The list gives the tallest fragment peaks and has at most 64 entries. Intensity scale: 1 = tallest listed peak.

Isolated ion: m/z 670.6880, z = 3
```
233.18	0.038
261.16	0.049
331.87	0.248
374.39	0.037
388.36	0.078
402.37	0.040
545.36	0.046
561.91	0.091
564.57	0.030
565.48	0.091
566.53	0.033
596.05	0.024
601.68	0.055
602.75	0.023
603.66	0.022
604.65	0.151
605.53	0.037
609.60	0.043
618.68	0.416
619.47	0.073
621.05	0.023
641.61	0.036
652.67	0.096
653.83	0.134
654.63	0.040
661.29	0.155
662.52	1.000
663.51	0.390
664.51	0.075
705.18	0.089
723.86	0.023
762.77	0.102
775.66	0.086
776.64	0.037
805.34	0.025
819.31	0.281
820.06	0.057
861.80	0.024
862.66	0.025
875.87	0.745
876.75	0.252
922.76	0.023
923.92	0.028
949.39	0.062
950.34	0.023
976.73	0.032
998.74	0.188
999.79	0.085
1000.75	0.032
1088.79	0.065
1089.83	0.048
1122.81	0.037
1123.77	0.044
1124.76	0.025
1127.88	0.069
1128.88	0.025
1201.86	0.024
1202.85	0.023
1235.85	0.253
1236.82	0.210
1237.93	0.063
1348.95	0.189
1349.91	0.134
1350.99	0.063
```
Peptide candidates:
- LFILDYHDAFLPYLNR, probability 99%
Molecular formula: C98H140N22O24 | Calculated monoisotopic mass: 2009.0411 Da | Precursor error: +0.5 ppm | Bond coverage: 11 of 15 | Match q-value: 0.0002 | Observed mass: 2009.042 Da | Stretches of unproven order: Y6-A9, N15-R16
Annotated peaks: 331.87 is y_5++; 374.39 is b_3; 388.36 is y_6++; 402.37 is y_3; 565.48 is y_4; 566.53 is y_4 isotope; 618.68 is b_10++; 662.52 is y_5; 663.51 is y_5 isotope; 705.18 is y_11++; 762.77 is y_12++; 775.66 is y_6; 776.64 is y_6 isotope; 805.34 is b_13++; 819.31 is y_13++; 861.80 is b_14++; 875.87 is y_14++; 922.76 is y_7; 949.39 is y_15++; 976.73 is y_8-NH3; 1088.79 is b_9; 1089.83 is b_9 isotope; 1235.85 is b_10; 1236.82 is b_10 isotope; 1348.95 is b_11; 1349.91 is b_11 isotope

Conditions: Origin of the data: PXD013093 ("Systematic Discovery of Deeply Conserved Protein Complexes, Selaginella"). Species of origin: Selaginella moellendorffii. Experimental condition: run type: fraction series; material: green tissue; extract: native protein extract, size exclusion chromatography; fraction: SEC fraction 05. Proteins were digested with trypsin. Instrument: Orbitrap Fusion Lumos. Fragment tolerance: 0.5 m/z.